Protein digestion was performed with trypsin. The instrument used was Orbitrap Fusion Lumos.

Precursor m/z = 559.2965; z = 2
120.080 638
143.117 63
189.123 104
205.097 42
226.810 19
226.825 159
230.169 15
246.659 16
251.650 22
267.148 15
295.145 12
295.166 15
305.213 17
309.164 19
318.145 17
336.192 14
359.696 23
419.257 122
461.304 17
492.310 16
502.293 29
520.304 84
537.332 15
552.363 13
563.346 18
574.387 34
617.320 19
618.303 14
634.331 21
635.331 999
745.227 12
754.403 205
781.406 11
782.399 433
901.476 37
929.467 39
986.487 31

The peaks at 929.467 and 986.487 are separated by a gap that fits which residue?
The step is 57.020; glycine (G) has residue mass 57.021 and matches it.

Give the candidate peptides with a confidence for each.
(tmtpro)-NTDFFGL (99%)

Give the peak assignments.
F immonium at 120.08; y2 at 189.12; internal-FG at 205.10; internal-FF-CO at 267.15; internal-FF at 295.15; intact tag at 305.21; y3 at 336.19; b1 at 419.26; a2 at 492.31; b2-H2O at 502.29; b2 at 520.30; b3-H2O at 617.32; b3-NH3 at 618.30; b3 at 635.33; a4 at 754.40; b4 at 782.40; a5 at 901.48; b5 at 929.47; b6 at 986.49

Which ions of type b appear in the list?
b1, b2, b3, b4, b5 and b6.

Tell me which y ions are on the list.
y2 and y3.